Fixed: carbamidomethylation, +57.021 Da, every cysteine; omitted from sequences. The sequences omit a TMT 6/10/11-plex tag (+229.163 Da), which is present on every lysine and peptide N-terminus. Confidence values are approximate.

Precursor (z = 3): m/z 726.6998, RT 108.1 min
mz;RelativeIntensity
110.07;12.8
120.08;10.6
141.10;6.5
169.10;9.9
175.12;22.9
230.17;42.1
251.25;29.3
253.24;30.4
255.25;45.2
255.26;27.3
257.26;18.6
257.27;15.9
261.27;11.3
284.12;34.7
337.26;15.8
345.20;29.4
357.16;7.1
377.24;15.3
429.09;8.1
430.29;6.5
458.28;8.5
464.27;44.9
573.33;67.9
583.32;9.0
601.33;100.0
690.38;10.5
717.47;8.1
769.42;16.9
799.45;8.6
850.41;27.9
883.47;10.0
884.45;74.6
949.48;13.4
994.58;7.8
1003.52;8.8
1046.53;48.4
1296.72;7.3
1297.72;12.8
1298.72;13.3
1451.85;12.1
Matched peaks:
  110.07 immonium H
  120.08 immonium F
  141.10 int(PA-CO)
  169.10 int(PA)
  175.12 y1
  230.17 tag ion
  284.12 int(PAD)
  357.16 int(PVC)
  377.24 b1
  464.27 b2
  573.33 a3
  583.32 b3-H2O
  601.33 b3
  690.38 y6
  769.42 b5
  850.41 y7
  884.45 b6
  949.48 y8
  1046.53 y9
Sequences that fit:
1. FSHPADFTPVCTTELAR: 0.99
Modifications: only the fixed ones
Molecular formula: C94[13C]4H149N24[15N]O29S
Calculated mass: 2177.0778 Da
Precursor mass error: -0.1 ppm
Bonds covered: 10 of 16
From protein: Peroxiredoxin-6 (A0A3Q2E494)
Residues: 36-52
Organism: Cyprinodon variegatus
Specificity: one end was not made by the enzyme

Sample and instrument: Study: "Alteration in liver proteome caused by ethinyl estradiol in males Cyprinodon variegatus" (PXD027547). The sample derives from Cyprinodon variegatus. Conditions of this sample: run type: fraction series; material: liver; sex: male; TMT mix: 5 ethinyl estradiol 100 ng/L pools and 5 solvent control (DMSO) pools; time: 7 days exposure. Enzyme used for proteolysis: trypsin. Instrument: LTQ Orbitrap Elite.